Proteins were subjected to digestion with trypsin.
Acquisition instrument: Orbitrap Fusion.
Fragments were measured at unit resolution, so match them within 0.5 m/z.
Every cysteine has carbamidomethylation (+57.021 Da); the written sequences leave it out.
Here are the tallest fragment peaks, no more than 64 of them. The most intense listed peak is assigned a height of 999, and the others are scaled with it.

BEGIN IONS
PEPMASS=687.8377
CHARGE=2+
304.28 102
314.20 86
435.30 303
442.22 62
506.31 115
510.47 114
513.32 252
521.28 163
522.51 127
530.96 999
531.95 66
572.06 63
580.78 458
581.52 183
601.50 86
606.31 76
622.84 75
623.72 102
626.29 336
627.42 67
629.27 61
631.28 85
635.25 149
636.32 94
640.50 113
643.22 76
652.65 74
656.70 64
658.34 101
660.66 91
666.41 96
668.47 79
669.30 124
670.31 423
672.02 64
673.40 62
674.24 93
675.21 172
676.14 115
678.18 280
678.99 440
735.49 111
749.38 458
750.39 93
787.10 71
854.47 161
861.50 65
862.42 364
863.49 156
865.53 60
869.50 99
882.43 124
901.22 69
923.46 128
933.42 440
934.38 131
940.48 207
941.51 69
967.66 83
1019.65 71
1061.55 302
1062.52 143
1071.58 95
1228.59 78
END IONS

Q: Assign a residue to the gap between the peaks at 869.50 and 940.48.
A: A gap of 70.98 fits alanine (A), residue mass 71.04.

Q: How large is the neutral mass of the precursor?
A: Taking the proton mass 1.00728 off the m/z and then multiplying by 2 gives 1373.661 Da.

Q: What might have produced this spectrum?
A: DVVQALNEAMER
Conf.: confident

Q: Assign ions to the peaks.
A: y2 304.28, b3 314.20, y3 435.30, b4 442.22, y4 506.31, b5 513.32, y10^2 580.78, b6 626.29, b6 M+1 627.42, y5 635.25, precursor-H2O^2 678.99, y6 749.38, y6 M+1 750.39, y7 862.42, y7 M+1 863.49, b8 869.50, b9-NH3 923.46, y8 933.42, y8 M+1 934.38, b9 940.48, b9 M+1 941.51, y9 1061.55, y9 M+1 1062.52, b10 1071.58

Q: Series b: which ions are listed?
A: b3, b4, b5, b6, b8, b9 and b10.

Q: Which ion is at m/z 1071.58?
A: At m/z 1071.58 the ion is b10, which denotes the first 10 residues (DVVQALNEAM), charge 1+.